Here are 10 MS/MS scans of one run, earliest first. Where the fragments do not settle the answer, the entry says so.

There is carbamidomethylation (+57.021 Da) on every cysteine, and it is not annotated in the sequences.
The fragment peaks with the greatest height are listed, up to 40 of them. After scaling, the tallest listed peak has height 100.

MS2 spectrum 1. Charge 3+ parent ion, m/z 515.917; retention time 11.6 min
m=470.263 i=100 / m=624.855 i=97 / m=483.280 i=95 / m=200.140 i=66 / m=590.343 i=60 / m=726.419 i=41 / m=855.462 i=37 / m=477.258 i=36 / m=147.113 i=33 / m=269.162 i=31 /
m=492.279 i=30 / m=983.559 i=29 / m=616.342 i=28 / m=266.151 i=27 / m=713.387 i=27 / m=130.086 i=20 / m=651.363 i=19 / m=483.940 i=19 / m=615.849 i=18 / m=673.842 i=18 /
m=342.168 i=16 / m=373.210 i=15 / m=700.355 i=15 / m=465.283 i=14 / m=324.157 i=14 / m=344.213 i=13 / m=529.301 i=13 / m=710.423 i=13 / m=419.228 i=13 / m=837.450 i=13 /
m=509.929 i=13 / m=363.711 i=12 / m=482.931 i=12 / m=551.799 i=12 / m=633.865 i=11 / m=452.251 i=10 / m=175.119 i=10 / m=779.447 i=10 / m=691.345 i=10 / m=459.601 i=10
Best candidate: S[+79.9663]PTKTHTPSPTSPK
Conf.: 65%
Lower-ranked matches: SPTKTHT[+79.9663]PSPTSPK (15%)
The doubt is over which residue is modified.
Peak identities (first sequence): 130.086 [y1-NH3]; 147.113 [y1]; 529.301 [y5]; 616.342 [y6]; 713.387 [y7]

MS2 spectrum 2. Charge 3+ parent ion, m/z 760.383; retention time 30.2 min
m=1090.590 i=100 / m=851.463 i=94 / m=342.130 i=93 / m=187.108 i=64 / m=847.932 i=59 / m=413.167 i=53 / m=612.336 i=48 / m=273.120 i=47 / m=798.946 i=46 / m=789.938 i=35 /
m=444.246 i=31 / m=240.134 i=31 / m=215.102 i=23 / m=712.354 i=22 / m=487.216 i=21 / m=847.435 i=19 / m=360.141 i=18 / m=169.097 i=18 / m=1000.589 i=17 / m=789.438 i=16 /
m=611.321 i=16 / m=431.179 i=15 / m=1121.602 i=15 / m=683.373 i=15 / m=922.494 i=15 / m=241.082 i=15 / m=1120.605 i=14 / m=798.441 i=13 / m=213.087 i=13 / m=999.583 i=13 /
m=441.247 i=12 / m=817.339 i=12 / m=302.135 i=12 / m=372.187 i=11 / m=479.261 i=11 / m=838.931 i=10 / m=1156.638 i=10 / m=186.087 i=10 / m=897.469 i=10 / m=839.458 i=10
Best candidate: DVSGQVPSAGKSS[+79.9663]PTVDKAQLK
Conf.: 55%
Lower-ranked matches: DVSGQVPSAGKS[+79.9663]SPTVDKAQLK (20%); DVSGQVPS[+79.9663]AGKSSPTVDKAQLK (10%)
The doubt is over which residue is modified.
Peak identities (first sequence): 187.108 [a2]; 215.102 [b2]; 302.135 [b3]; 487.216 [b5]; 798.441 [y16-H3PO4²⁺]; 847.435 [y16²⁺]; 999.583 [y9]

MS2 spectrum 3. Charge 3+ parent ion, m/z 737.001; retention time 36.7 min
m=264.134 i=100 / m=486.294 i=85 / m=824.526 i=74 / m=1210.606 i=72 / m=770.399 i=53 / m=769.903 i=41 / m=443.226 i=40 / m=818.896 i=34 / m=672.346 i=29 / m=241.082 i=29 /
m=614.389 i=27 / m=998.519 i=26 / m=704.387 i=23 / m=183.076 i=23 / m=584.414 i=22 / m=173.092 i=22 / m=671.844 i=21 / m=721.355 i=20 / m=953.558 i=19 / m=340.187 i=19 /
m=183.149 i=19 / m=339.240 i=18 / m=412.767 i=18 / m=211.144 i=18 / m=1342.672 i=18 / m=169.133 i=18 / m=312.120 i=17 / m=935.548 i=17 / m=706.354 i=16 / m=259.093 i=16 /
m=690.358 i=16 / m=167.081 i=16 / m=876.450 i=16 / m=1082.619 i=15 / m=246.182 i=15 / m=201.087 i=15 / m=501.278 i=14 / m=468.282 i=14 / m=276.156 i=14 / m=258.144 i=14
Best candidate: EAEENPVGACESQGS[+79.9663]PLKVK
Conf.: 70%
Lower-ranked matches: EAEENPVGACES[+79.9663]QGSPLKVK (20%)
The doubt is over which residue is modified.
Peak identities (first sequence): 173.092 [a2]; 183.076 [b2-H2O]; 201.087 [b2]; 246.182 [y2]; 312.120 [b3-H2O]; 339.240 [int. PLK]; 584.414 [y5]; 671.844 [y13-H3PO4²⁺]; 672.346 [y13-H3PO4²⁺ 13C]; 769.903 [y15-H3PO4²⁺]; 770.399 [y15-H3PO4²⁺ 13C]; 818.896 [y15²⁺]; 1342.672 [y13-H3PO4]

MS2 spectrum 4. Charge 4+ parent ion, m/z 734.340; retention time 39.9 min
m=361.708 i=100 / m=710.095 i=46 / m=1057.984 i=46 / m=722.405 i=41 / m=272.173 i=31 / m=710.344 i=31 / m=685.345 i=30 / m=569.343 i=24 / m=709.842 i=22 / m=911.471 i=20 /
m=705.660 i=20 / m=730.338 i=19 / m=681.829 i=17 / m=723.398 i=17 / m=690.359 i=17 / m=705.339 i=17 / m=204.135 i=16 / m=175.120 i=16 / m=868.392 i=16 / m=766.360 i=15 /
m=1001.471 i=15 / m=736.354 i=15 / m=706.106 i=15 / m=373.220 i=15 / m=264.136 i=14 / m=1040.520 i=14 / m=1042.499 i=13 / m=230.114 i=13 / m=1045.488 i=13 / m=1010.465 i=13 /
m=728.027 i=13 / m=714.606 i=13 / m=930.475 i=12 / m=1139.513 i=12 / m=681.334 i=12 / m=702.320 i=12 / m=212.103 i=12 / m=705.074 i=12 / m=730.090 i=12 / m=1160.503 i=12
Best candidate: RAPTRGT[+79.9663]PPWSDGLTTDDSERPQEGK
Conf.: 35%
Lower-ranked matches: RAPT[+79.9663]RGTPPWSDGLTTDDSERPQEGK (20%)
The doubt is over which residue is modified.
Peak identities (first sequence): 204.135 [y2]; 361.708 [b7-H3PO4²⁺]; 681.334 [b13-H3PO4²⁺]; 705.660 [y19³⁺]; 709.842 [prec-H3PO4⁴⁺]; 710.095 [prec-H3PO4⁴⁺ 13C]; 710.344 [prec-H3PO4⁴⁺ 13C2]; 722.405 [b7-H3PO4]; 730.090 [prec-NH3⁴⁺]; 730.338 [b13²⁺]; 930.475 [y8]; 1045.488 [y9]; 1057.984 [y19²⁺]; 1160.503 [y10]

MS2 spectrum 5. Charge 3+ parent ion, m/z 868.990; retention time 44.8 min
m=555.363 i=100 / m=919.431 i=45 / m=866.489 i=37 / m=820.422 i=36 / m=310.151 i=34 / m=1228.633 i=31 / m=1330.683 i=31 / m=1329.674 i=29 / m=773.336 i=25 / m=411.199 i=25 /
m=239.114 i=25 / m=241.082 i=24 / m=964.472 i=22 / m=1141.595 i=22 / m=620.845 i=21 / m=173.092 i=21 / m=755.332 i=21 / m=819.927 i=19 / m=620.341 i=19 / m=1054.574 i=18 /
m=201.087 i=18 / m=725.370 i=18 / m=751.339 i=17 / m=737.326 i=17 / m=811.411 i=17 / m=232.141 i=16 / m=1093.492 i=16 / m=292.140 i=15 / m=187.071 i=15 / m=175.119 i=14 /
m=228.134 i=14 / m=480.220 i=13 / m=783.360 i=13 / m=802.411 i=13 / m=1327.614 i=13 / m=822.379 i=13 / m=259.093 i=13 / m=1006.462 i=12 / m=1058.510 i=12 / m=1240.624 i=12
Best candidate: ETCS[+79.9663]PVS[+79.9663]EGEEFSSPATNTCGAK
Conf.: 35%
Lower-ranked matches: ET[+79.9663]CS[+79.9663]PVSEGEEFSSPATNTCGAK (20%)
The doubt is over which residue is modified.
Peak identities (first sequence): 751.339 [y7]; 822.379 [y8]; 919.431 [y9]; 1006.462 [y10]; 1093.492 [y11]

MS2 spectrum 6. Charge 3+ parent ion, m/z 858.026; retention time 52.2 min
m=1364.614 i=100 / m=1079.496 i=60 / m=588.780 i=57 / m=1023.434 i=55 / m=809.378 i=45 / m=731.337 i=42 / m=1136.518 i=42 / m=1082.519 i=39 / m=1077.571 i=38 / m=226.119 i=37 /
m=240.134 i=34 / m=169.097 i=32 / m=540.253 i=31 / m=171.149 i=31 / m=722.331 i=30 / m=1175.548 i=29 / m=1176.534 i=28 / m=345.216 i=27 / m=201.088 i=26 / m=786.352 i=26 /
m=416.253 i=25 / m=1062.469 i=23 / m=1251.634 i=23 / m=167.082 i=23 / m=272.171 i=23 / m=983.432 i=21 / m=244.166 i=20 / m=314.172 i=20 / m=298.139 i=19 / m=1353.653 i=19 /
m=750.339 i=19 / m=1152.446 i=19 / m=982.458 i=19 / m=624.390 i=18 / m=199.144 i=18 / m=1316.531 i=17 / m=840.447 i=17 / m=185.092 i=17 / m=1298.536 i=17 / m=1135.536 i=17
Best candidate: KPGDGDS[+79.9663]FYSDFPPGGSTNSASSSK
Conf.: 40%
Lower-ranked matches: KPGDGDSFYS[+79.9663]DFPPGGSTNSASSSK (15%)
The doubt is over which residue is modified.
Peak identities (first sequence): 540.253 [y12²⁺]; 588.780 [y13²⁺]; 786.352 [b8-H3PO4]; 982.458 [y11]; 1062.469 [y12-NH3]; 1079.496 [y12]; 1298.536 [b12-H3PO4]

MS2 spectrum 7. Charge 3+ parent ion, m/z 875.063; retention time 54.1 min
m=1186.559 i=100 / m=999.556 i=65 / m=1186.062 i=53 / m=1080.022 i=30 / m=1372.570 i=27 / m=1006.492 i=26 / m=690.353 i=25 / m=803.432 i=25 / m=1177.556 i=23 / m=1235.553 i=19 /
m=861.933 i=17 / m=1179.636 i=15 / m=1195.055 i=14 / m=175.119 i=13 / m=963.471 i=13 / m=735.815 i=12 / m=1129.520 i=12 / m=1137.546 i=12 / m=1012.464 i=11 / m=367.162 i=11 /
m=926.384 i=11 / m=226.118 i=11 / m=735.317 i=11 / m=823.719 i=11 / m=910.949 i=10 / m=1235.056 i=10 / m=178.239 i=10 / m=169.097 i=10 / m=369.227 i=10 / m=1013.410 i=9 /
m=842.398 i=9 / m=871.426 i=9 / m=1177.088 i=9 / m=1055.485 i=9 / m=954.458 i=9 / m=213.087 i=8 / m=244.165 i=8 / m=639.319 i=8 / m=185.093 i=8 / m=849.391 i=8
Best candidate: GPPDFSSDEEREPT[+79.9663]PVLGSGASVGR
Conf.: 90%
Lower-ranked matches: nothing close
Peak identities: 175.119 [y1]; 185.093 [int. PD-CO]; 213.087 [int. PD]; 367.162 [b4]; 639.319 [y13²⁺]; 690.353 [y8]; 803.432 [y9]; 842.398 [prec-H3PO4³⁺]; 861.933 [y17-H3PO4²⁺]; 999.556 [y11]; 1006.492 [y20-H3PO4²⁺]; 1055.485 [y20²⁺]; 1080.022 [y21-H3PO4²⁺]; 1137.546 [y22-H3PO4²⁺]; 1179.636 [y13-H3PO4]; 1186.062 [y23-H3PO4²⁺]; 1186.559 [y23-H3PO4²⁺ 13C]; 1235.056 [y23²⁺]; 1235.553 [y23²⁺ 13C]

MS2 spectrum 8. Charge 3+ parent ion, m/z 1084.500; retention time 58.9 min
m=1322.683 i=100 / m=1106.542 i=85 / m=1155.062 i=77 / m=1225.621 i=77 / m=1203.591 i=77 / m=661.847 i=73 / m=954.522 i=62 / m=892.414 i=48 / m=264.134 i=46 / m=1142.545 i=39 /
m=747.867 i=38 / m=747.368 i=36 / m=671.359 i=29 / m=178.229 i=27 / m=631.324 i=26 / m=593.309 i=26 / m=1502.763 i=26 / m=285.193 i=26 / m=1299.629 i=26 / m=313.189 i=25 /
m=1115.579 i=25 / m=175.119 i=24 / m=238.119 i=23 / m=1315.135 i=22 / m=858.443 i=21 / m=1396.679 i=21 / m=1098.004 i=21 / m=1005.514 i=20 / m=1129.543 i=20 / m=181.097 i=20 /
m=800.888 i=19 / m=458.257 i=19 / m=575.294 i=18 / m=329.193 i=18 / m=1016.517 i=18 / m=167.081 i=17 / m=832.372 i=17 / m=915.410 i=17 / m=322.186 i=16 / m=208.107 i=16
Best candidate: GTPVHTPKES[+79.9663]PAGTPNPT[+79.9663]PPSSPSVGGVPWR
Conf.: 40%
Lower-ranked matches: GTPVHTPKES[+79.9663]PAGT[+79.9663]PNPTPPSSPSVGGVPWR (20%); GTPVHTPKESPAGT[+79.9663]PNPT[+79.9663]PPSSPSVGGVPWR (20%)
The doubt is over which residue is modified.
Peak identities (first sequence): 175.119 [y1]; 238.119 [b3-H2O]; 313.189 [int. VGGV]; 458.257 [y3]; 575.294 [b6-H2O]; 593.309 [b6]; 661.847 [y13²⁺]; 671.359 [y6]; 800.888 [y15²⁺]; 954.522 [y9]; 1016.517 [b10-H3PO4]; 1225.621 [y12]; 1322.683 [y13]; 1502.763 [y15-H3PO4]

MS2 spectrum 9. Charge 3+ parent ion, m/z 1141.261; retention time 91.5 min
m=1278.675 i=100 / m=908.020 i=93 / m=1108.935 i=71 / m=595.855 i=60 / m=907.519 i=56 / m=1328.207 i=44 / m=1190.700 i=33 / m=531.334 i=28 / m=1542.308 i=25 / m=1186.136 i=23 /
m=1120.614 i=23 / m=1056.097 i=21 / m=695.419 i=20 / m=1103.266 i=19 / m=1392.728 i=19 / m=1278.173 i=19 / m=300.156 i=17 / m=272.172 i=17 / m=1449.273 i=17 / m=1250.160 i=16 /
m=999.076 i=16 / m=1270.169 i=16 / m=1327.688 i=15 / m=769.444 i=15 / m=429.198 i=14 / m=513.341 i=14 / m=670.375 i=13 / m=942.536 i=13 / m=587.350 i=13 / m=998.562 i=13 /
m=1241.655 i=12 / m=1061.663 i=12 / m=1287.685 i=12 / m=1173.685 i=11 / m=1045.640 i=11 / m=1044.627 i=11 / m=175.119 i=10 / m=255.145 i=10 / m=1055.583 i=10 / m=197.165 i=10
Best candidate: KIGELEVGQMENIS[+79.9663]PGQIIDEPIRPVNIPR
Conf.: 90%
Lower-ranked matches: nothing close
Peak identities: 175.119 [y1]; 255.145 [y2-NH3]; 272.172 [y2]; 300.156 [int. IGE]; 429.198 [int. GELE]; 531.334 [y9²⁺]; 595.855 [y10²⁺]; 670.375 [b6]; 695.419 [y6]; 769.444 [b7]; 907.519 [y16²⁺]; 908.020 [y16²⁺ 13C]; 998.562 [y18-H3PO4²⁺]; 1044.627 [y9-NH3]; 1055.583 [y19-H3PO4²⁺]; 1061.663 [y9]; 1173.685 [y10-NH3]; 1190.700 [y10]; 1278.173 [y23-H3PO4²⁺]

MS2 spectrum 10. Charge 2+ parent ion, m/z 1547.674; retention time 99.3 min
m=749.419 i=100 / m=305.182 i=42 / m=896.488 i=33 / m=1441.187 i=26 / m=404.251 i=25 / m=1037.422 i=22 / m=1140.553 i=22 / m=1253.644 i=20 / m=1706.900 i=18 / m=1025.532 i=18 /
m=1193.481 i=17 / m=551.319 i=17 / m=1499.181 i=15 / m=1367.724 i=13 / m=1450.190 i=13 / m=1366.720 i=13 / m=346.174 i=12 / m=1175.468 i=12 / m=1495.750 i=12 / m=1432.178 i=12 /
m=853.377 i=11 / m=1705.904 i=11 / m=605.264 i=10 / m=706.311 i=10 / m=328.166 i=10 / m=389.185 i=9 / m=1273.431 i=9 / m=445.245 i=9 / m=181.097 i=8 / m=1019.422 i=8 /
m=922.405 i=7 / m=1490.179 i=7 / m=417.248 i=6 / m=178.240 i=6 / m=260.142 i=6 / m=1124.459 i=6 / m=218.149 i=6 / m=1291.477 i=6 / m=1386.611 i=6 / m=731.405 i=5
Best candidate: MKESETFS[+79.9663]DSS[+79.9663]PIEIIDEFPTFVSAK
Conf.: 80%
Lower-ranked matches: MKESETFSDS[+79.9663]S[+79.9663]PIEIIDEFPTFVSAK (15%)
The doubt is over which residue is modified.
Peak identities (first sequence): 218.149 [y2]; 260.142 [b2]; 305.182 [y3]; 328.166 [int. FPT-H2O]; 346.174 [int. FPT]; 389.185 [b3]; 404.251 [y4]; 445.245 [int. PTFV]; 551.319 [y5]; 605.264 [b5]; 706.311 [b6]; 731.405 [y7-H2O]; 749.419 [y7]; 853.377 [b7]; 896.488 [y8]; 922.405 [b8-H3PO4]; 1025.532 [y9]; 1037.422 [b9-H3PO4]; 1124.459 [b10-H3PO4]; 1140.553 [y10]; 1253.644 [y11]; 1366.720 [y12]; 1367.724 [y12 13C]; 1705.904 [y15]; 1706.900 [y15 13C]

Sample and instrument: Origin (species): Mus musculus. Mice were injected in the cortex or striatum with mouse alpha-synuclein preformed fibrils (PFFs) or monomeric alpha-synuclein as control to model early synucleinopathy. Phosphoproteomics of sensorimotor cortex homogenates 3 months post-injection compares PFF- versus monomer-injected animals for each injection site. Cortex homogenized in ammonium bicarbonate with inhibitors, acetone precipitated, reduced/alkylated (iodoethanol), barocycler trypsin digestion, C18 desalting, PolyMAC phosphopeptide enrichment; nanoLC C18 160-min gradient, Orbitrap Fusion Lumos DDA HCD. Recorded for this sample: strain: C57; material: sensorimotor cortex homogenate; treatment: monomeric alpha-synuclein (control); time: 3 months post-injection; extract: phosphopeptide enrichment (PolyMAC). Proteins were digested with trypsin. Instrument = Orbitrap Fusion Lumos; fragmentation = HCD.